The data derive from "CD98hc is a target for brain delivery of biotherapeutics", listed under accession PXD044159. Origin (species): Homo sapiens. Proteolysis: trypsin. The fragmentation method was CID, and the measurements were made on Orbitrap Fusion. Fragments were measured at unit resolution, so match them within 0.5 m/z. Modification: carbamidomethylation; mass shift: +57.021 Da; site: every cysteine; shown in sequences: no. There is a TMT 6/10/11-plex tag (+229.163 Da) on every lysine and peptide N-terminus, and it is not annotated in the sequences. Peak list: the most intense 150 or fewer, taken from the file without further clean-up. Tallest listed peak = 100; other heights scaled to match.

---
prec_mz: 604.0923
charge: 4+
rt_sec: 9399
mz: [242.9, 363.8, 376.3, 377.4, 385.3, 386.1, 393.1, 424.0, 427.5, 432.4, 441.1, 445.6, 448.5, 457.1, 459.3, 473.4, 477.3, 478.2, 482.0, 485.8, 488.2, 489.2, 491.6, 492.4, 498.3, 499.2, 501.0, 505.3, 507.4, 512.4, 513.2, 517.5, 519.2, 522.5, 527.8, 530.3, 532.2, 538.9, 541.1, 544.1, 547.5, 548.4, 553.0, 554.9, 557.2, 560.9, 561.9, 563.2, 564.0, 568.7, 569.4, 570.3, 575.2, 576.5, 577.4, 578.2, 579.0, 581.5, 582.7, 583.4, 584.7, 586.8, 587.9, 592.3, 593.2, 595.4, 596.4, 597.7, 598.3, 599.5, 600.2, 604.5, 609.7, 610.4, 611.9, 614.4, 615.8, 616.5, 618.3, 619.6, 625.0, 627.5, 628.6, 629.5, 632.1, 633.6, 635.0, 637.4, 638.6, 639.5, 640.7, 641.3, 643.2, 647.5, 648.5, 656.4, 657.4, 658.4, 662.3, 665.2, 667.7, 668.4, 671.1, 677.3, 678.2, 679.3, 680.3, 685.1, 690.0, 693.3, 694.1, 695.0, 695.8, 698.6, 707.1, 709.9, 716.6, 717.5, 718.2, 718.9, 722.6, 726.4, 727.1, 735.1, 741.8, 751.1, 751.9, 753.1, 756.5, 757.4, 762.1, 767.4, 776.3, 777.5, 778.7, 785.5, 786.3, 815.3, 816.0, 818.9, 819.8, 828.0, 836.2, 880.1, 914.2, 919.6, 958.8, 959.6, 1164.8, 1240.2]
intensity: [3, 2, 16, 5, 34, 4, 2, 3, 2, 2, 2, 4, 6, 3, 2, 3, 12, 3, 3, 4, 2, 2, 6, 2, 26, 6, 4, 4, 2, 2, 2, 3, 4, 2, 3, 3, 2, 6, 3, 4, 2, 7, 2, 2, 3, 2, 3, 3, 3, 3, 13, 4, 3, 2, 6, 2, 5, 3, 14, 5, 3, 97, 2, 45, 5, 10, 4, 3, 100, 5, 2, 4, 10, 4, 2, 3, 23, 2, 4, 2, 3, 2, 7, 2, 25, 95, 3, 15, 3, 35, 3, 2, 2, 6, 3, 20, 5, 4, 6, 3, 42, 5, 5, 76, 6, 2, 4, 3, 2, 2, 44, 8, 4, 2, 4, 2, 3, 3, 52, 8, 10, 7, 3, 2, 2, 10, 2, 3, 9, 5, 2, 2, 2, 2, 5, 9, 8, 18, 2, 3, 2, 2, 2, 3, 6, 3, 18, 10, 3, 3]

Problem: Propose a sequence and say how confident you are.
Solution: VFHLPTTTFIGGQESALPLR 99%

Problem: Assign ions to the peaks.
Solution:
m/z 385.3: y3
m/z 498.3: y4
m/z 569.4: y5
m/z 656.4: y6
m/z 785.5: y7
m/z 726.4: b4
m/z 637.4: b9++
m/z 694.1: b10++
m/z 722.6: b11++
m/z 751.1: b12++
m/z 815.3: b13++
m/z 958.8: b16++
m/z 595.4: b3-H2O
m/z 386.1: y3 M+1
m/z 499.2: y4 M+1
m/z 570.3: y5 M+1
m/z 596.4: b3-H2O M+1
m/z 657.4: y6 M+1